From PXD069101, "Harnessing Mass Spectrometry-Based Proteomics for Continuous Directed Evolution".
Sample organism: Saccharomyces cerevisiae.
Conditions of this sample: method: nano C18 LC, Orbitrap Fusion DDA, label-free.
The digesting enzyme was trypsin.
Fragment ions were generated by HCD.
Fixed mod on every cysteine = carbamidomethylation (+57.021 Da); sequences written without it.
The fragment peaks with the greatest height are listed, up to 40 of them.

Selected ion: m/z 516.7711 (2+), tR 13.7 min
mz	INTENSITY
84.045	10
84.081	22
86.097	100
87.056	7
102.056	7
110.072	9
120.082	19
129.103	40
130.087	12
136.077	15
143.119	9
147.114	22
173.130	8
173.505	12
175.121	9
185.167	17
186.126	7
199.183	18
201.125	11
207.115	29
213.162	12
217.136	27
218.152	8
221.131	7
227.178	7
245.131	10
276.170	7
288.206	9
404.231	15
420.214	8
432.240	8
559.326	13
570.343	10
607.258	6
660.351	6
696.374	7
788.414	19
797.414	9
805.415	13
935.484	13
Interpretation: PFANQAWAK 99%
Molecular formula: C49H69N13O12
Precursor error: +8.5 ppm
Share of listed intensity explained: 39%
Bonds covered: 5 of 8
Source protein: Peroxiredoxin AHP1 (AHP1, P38013)
Organism: Saccharomyces cerevisiae
Neutral mass: 1031.528 Da
Specificity: one end was not made by the enzyme
Order not fixed by the main ion series: A3-A6
Explained peaks: 84.05 [Imm-Q-17]; 84.08 [Imm-K-17]; 87.06 [Imm-N]; 120.08 [Imm-F]; 129.10 [y1-18]; 130.09 [y1-17]; 147.11 [y1]; 201.13 [y2-17]; 217.14 [a2]; 218.15 [y2]; 245.13 [b2]; 404.23 [y3]; 788.41 [y7]; 935.48 [y8]